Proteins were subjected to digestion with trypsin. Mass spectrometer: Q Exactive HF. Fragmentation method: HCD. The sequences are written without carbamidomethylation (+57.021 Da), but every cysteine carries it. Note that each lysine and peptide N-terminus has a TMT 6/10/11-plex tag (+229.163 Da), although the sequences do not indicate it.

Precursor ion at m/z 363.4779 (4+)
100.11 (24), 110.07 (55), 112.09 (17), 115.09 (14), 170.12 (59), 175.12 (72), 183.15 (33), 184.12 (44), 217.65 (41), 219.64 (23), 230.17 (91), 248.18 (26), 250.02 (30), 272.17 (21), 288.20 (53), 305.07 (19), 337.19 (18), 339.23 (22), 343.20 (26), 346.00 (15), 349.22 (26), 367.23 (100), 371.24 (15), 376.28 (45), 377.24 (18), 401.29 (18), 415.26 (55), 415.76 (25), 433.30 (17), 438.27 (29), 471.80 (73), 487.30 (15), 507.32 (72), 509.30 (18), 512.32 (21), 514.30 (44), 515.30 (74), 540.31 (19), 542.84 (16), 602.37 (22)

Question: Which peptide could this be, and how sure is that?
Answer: HAAIARPEK
Chance of being right: 0.99
Alternatives: none

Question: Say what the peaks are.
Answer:
110.07 → H immonium
112.09 → R-NH3 immonium
184.12 → b1²⁺
219.64 → b2²⁺
230.17 → whole tag
339.23 → a1
367.23 → b1
376.28 → y1
438.27 → b2
471.80 → y6²⁺
487.30 → y2-H2O
507.32 → y7²⁺
509.30 → b3
542.84 → y8²⁺
602.37 → y3

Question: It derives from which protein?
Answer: Palmitoyl-protein thioesterase ABHD10, mitochondrial (Abhd10, Q5I0K5), residues 151 to 159; the same sequence is also encoded elsewhere (other genes: 1).

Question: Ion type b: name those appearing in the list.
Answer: b1, b2 and b3.

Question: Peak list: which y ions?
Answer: y1, y3, y6, y7 and y8.